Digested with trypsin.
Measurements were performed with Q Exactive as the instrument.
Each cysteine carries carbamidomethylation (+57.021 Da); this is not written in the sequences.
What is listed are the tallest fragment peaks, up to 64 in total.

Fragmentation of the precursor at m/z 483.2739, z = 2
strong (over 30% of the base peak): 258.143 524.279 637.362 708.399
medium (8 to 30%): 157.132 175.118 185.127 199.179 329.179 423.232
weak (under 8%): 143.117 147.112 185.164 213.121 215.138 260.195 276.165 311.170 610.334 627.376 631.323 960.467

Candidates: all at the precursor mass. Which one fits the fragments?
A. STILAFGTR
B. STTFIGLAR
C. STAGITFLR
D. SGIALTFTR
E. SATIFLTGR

Choice D, SGIALTFTR. Ion matches (b and y): 2 for A, 1 for B, 1 for C, 8 for D and 1 for E.

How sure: 99%
Ions assigned: 175.118 = y1 | 276.165 = y2 | 423.232 = y3 | 524.279 = y4 | 637.362 = y5 | 708.399 = y6 | 258.143 = b3 | 329.179 = b4 | 311.170 = b4-H2O | 157.132 = int IA-CO | 185.127 = int IA | 215.138 = int LT